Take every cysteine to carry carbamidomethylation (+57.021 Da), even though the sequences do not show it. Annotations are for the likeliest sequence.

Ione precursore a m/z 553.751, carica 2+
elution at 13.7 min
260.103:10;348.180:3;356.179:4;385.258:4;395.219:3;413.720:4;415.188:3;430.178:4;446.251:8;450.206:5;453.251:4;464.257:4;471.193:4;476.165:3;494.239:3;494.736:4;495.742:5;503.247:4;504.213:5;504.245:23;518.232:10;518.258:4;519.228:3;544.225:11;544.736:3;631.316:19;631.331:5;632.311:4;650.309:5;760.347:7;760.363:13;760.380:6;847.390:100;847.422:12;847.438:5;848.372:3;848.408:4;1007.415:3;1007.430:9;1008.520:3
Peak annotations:
- 847.390: y7
- 631.316: y5
- 760.363: y6
- 260.103: b2
- 518.232: y4
- 504.213: y8++
- 544.736: precursor-H2O++
- 1007.415: y8
- 415.188: y7-H2O++
Proposed peptide: VCSELDNNR
P(correct): 0.99
Mods: only the fixed ones | Calculated mass: 1105.4822 Da | Bonds covered: 5 of 8 | Measured neutral mass: 1105.487 Da

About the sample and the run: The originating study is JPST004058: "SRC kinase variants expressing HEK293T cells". Sample: Homo sapiens. Experimental condition: strain: HEK293T; material: cell lysate; extract: TiO2 phosphopeptide enrichment. The digest was prepared with trypsin.